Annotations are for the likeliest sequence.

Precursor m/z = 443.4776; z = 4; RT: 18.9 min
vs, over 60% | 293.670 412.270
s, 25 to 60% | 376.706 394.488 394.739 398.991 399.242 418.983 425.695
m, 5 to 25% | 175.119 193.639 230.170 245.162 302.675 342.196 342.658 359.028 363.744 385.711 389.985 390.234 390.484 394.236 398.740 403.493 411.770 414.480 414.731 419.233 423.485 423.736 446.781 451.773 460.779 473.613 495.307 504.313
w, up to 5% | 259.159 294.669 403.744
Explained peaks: y5++ at 412.270, b3-H3PO4++ at 293.670, b5-H3PO4++ at 425.695, p-H3PO4++++ at 418.983, p-H3PO4++++ isotope at 419.233, y7-H3PO4++ at 495.307, b1++ at 193.639, y4++ at 363.744, y1 at 175.119, b3++ at 342.658, b4-H3PO4++ at 342.196, y6-H3PO4++ at 446.781, tag ion at 230.170, b2++ at 259.159
ID: (tmt)-RMS(ph)PS(ph)PPPK(tmt)R - 99%
Mods: a TMT 6/10/11-plex tag on the N-terminus, phosphorylation on S3, phosphorylation on S5 and a TMT 6/10/11-plex tag on K9; Calculated monoisotopic mass: 1769.8819 Da; Precursor mass error: -0.3 ppm; Bonds covered: 6 of 9; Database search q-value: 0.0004; From protein: Serine/arginine repetitive matrix protein 1 (srrm1, E7F1X7); Organism: Danio rerio; Order not shown by the fragments: P4-S5, P7-K9

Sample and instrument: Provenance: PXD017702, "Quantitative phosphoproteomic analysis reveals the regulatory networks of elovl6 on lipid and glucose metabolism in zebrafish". The material is from Danio rerio. Experimental condition: material: liver; extract: IMAC phosphopeptide enrichment; tmt mix: wild type and elovl6 knockout livers. The peptides result from digestion with trypsin. The spectra come from Q Exactive Plus, and fragmentation was by HCD.